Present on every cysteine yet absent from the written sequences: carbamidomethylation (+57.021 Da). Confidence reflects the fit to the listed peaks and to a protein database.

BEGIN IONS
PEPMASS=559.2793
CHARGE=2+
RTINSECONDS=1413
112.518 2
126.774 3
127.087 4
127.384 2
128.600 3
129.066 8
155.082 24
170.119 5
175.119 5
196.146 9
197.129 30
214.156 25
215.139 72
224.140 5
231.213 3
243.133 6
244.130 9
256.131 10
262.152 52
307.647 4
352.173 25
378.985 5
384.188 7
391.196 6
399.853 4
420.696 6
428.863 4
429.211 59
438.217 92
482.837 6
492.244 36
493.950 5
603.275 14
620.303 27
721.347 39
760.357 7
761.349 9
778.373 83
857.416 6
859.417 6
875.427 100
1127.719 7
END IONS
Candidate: Q(deam)IPGTQTESR (0.98)
Precursor error: +2.6 ppm
Intensity explained: 82%
Cleavages seen: 8 of 9
Matched peaks: 127.087 = int. PG-28, 155.082 = int. PG, 175.119 = y_1, 215.139 = a_2, 243.133 = b_2, 256.131 = int. PGT, 262.152 = y_2, 352.173 = y_6-18^2+, 384.188 = int. PGTQ, 391.196 = y_3, 429.211 = y_8-18^2+, 438.217 = y_8^2+, 492.244 = y_4, 603.275 = y_5-17, 620.303 = y_5, 721.347 = y_6, 760.357 = y_7-18, 761.349 = y_7-17, 778.373 = y_7, 857.416 = y_8-18, 875.427 = y_8

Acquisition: Taxonomy: Homo sapiens. Ion dissociation was performed by HCD.